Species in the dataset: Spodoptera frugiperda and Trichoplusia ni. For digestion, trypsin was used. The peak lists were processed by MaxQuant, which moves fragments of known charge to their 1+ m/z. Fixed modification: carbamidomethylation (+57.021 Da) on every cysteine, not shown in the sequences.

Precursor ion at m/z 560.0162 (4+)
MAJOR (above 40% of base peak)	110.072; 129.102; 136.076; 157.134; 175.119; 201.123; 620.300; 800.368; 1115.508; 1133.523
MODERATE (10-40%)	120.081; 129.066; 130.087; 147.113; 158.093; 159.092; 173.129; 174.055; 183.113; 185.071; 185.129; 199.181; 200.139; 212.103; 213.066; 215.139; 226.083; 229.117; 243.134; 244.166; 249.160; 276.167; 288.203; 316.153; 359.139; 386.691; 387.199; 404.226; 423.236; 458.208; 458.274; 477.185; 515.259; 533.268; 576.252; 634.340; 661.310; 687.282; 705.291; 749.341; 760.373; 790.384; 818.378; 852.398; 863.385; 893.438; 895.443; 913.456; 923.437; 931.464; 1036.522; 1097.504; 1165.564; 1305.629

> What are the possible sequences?
EDVHHSIISDLQNESEQTR
Confidence: very high

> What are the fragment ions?
175.119  y1
276.167  y2
404.226  y3
533.268  y4
620.300  y5
749.341  y6
863.385  y7
705.291  b6
818.378  b7
931.464  b8
1133.523  b10
158.093  y1-NH3
387.199  y3-NH3
515.259  y4-H2O
687.282  b6-H2O
800.368  b7-H2O
913.456  b8-H2O
1115.508  b10-H2O
316.153  a3
790.384  a7
173.129  internal-SI-CO
183.113  internal-SI-H2O
201.123  internal-SI
229.117  internal-DL
110.072  imm H